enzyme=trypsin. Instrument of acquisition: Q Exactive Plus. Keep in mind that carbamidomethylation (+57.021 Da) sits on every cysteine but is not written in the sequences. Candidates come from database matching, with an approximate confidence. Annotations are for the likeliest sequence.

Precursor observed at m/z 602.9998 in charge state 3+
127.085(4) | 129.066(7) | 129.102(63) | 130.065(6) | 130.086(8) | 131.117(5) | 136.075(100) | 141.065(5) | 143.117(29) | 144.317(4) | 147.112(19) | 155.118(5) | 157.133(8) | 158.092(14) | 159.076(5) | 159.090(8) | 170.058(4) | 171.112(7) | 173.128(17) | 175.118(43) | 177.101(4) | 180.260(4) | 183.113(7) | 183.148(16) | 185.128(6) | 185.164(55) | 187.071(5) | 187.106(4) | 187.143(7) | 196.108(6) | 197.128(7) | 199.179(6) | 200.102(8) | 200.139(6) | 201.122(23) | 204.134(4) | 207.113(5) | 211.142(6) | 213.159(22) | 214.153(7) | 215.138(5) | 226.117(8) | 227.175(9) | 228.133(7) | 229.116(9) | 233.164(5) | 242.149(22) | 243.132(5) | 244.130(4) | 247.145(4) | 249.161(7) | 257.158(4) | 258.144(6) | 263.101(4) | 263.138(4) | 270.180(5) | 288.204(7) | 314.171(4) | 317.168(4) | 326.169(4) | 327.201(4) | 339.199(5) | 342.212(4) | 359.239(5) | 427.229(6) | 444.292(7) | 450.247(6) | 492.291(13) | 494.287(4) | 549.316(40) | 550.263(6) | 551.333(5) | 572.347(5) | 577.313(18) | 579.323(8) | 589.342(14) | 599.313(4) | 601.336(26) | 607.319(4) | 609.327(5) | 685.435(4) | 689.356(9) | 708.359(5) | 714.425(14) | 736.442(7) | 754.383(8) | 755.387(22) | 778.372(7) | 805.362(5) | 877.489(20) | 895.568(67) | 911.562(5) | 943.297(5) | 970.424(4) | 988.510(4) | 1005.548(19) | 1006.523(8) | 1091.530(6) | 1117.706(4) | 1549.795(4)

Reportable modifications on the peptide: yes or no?
None.

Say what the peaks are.
- immonium Y, 136.08
- a_2, 129.10
- y_1, 175.12
- y_5, 601.34
- y_7, 877.49
- y_8, 1005.55
- y_1-NH3, 158.09
- y_6, 714.43
- b_7, 689.36
- internal-GAA, 200.10
- b_3, 228.13
- y_2, 288.20
- b_5, 427.23
- a_3, 200.14
- y_3, 359.24
- y_8-NH3, 988.51
- y_3-NH3, 342.21

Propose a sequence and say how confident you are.
VGAAQVYIQYLNQALR
ID confidence: 99%
Close rivals: none
Likely interfering peptide: VGLGGGASYSTVFDAFVR [z=3] - b_3 270.18, b_4 327.20, y_4 492.29, b_8 599.31, y_5 607.32, y_6 754.38